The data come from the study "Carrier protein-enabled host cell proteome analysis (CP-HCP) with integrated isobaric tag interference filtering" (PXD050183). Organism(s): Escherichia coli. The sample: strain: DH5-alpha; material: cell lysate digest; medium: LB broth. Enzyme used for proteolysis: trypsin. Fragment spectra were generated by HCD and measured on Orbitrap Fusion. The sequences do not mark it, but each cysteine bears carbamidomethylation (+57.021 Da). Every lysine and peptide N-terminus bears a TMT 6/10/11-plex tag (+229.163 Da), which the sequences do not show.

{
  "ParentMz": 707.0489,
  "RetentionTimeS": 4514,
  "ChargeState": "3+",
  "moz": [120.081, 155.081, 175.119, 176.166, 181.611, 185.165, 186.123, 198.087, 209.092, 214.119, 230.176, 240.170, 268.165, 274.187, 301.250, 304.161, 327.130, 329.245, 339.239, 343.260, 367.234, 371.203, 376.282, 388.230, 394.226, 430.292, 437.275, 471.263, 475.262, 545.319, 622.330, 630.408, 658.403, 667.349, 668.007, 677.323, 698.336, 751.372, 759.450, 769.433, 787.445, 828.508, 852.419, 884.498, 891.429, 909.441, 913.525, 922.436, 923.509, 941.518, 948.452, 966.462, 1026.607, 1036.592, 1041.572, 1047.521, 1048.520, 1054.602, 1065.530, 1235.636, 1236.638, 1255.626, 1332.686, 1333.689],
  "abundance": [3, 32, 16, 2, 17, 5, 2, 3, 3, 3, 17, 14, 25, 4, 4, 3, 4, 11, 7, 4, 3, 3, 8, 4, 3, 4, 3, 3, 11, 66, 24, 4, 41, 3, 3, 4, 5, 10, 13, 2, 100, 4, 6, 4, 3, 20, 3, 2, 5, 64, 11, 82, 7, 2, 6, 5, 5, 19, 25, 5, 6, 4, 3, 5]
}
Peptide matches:
- VTDIEPGLVGGTEFSNVR, 99%
Calculated monoisotopic mass: 2118.1160 Da | Precursor mass error: +4.2 ppm | Explained intensity: 80% | Cleavages seen: 15 of 17 | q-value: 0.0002 | Precursor neutral mass: 2118.125 Da | Residues the ladder does not order: V1-D3
Fragment matches:
mz,ion
120.081,Imm-F
155.081,internal-PG
175.119,y1
186.123,internal-NV-28
214.119,internal-NV
268.165,internal-PGL
274.187,y2
367.234,internal-PGLV
371.203,y3-17
388.230,y3
475.262,y4
545.319,b3
622.330,y5
658.403,b4
751.372,y6
759.450,a5
769.433,b5-18
787.445,b5
852.419,y7
884.498,b6
891.429,y8-18
909.441,y8
913.525,a7
923.509,b7-18
941.518,b7
948.452,y9-18
966.462,y9
1026.607,a8
1036.592,b8-18
1047.521,y10-18
1048.520,y10-18 M+1
1054.602,b8
1065.530,y10
1235.636,y12
1236.638,y12 M+1
1332.686,y13